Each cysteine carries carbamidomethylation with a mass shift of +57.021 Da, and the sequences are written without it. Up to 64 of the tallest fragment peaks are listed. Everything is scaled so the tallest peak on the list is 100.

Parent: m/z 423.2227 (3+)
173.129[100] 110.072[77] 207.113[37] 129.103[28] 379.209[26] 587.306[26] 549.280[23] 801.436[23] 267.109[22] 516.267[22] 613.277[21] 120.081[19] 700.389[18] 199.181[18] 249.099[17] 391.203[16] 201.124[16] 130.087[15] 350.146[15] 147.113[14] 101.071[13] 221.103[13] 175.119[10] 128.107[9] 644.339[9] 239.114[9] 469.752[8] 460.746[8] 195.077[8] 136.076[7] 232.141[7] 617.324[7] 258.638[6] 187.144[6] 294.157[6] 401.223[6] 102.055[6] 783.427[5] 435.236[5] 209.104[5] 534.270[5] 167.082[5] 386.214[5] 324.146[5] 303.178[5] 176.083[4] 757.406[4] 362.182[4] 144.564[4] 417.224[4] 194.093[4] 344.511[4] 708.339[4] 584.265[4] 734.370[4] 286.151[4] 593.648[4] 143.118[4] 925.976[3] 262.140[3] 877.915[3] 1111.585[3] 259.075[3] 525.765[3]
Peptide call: TVEHTIAHFGR
Estimated probability: 99%
Elemental formula: C56H86N18O16; Precursor error: -0.5 ppm; Intensity explained: 59%; Bond coverage: 9 of 10; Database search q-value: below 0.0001; From protein: Ketoreductase domain-containing protein (zgc:101858, A0A8C4EW18); Precursor neutral mass: 1266.646 Da; Residues the ladder does not order: T1-V2
Peak assignments: 173.129 a2, 110.072 imm H, 379.209 y3, 587.306 y5, 801.436 y7, 267.109 internal-EH, 516.267 y4, 120.081 imm F, 700.389 y6, 249.099 internal-EH-18, 201.124 b2, 221.103 internal-HT-18, 175.119 y1, 239.114 internal-HT, 469.752 y8^2+, 460.746 y8-18^2+, 232.141 y2, 258.638 y4^2+, 294.157 y5^2+, 401.223 y7^2+, 102.055 imm E, 783.427 y7-18, 209.104 internal-AH, 534.270 y9^2+, 362.182 y3-17, 417.224 precursor-18^3+, 525.765 y9-17^2+

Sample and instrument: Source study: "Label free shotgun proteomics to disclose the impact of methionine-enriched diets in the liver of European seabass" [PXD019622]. Organism(s): Dicentrarchus labrax. Peptides were produced with trypsin as the protease. Spectrometer: Q Exactive.